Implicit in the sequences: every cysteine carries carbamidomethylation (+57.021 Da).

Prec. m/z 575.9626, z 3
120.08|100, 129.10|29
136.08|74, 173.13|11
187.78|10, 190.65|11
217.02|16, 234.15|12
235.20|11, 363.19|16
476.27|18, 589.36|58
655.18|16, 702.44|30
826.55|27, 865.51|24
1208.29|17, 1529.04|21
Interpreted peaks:
363.19 y3
476.27 y4
589.36 y5
702.44 y6
865.51 y7
129.10 y1-18
136.08 imm(Y)
Best match: M[+15.9949]TAQLDNAYILLTDK (confidence 0.90)
Theoretical neutral mass: 1724.8655 Da; Precursor error: +0.3 ppm; Explained intensity: 50%; Backbone bonds with an ion: 5 of 14; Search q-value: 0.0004; Protein match: Chaperonin GroEL (groEL, P42383); Stretches of unproven order: M1-A8, T13-K15

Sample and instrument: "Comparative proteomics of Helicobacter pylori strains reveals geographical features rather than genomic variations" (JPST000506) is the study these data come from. The sample: organism: Helicobacter pylori. Peptides were generated by digestion with trypsin.